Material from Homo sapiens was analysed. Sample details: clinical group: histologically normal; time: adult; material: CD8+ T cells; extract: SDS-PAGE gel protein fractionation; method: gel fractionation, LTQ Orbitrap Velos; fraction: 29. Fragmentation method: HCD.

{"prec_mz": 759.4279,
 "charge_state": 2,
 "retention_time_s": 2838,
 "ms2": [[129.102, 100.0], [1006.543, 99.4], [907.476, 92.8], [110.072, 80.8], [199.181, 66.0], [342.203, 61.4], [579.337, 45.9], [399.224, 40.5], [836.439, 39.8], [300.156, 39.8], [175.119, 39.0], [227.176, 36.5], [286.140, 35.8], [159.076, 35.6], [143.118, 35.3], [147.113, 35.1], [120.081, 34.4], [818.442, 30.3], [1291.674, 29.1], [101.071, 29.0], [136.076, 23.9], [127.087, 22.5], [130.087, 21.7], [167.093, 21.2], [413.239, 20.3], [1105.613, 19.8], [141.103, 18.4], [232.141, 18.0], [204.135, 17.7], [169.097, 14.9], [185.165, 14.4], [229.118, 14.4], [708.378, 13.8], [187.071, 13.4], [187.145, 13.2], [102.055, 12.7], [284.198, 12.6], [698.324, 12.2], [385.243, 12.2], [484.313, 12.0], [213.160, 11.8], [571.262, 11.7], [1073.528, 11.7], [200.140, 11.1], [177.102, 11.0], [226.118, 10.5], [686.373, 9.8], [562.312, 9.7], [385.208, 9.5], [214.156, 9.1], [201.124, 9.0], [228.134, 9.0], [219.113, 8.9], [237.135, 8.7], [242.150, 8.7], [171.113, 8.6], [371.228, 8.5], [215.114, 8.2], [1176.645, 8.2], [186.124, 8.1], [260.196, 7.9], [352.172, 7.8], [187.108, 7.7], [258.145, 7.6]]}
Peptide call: ILDAVVAQEPLHRG
Certainty: secure
Other possibilities: none in contention
Modified residues: none | Chemical formula: C67H112N20O20 | Matched intensity: 61% | Protein's organism: Homo sapiens | Stretches of unproven order: P10-H12, R13-G14
Matched peaks: 101.071 (Imm-Q), 102.055 (Imm-E), 110.072 (Imm-H), 143.118 (internal AV-CO), 159.076 (internal DA-CO), 171.113 (internal AV), 187.071 (internal DA), 199.181 (a_2), 201.124 (internal LD-CO), 215.114 (y_2-NH3), 227.176 (b_2), 229.118 (internal LD), 232.141 (y_2), 286.140 (internal DAV), 300.156 (internal LDA), 342.203 (b_3), 352.172 (y_3-NH3), 385.208 (internal DAVV), 385.243 (a_4), 399.224 (internal LDAV), 413.239 (b_4), 562.312 (y_5-NH3), 579.337 (y_5), 708.378 (y_6), 836.439 (y_7), 907.476 (y_8), 1006.543 (y_9), 1105.613 (y_10), 1176.645 (y_11), 1291.674 (y_12)